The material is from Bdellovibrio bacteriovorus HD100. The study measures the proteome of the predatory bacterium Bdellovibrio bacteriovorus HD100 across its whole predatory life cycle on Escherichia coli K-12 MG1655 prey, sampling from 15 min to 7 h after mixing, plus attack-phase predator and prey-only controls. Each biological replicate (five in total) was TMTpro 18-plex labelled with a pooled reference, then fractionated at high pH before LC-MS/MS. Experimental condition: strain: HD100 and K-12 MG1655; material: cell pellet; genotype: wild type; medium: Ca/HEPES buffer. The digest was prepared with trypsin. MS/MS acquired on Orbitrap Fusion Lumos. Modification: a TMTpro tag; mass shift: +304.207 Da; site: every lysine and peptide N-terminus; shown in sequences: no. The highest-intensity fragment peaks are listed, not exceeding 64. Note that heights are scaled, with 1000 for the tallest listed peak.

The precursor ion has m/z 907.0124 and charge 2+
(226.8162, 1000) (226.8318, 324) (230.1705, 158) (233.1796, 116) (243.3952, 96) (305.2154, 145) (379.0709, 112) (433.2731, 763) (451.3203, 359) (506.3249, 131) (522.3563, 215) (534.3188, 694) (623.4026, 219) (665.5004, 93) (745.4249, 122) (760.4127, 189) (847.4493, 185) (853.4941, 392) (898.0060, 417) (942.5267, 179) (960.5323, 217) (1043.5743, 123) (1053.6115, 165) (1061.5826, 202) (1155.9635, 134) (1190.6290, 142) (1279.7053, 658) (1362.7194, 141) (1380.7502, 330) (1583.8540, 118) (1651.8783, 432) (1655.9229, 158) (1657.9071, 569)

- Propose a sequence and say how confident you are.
  QTPESITETAK
ID confidence: 99%

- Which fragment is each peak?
  305.2154: cleaved tag | 433.2731: b1 | 451.3203: y1 | 506.3249: a2 | 522.3563: y2 | 534.3188: b2 | 623.4026: y3 | 760.4127: b4 | 847.4493: b5 | 853.4941: y5 | 898.0060: precursor-H2O++ | 942.5267: b6-H2O | 960.5323: b6 | 1043.5743: b7-H2O | 1053.6115: y7 | 1061.5826: b7 | 1190.6290: b8 | 1279.7053: y9 | 1362.7194: b10 | 1380.7502: y10

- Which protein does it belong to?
  Coproporphyrinogen-III oxidase (hemN, Q6MHT5), residues 217 to 227.

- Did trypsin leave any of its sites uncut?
  No.

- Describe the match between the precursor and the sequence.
  Expected m/z 907.0136; deviation -1.3 ppm.

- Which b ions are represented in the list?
  b1, b2, b4, b5, b6, b7, b8 and b10.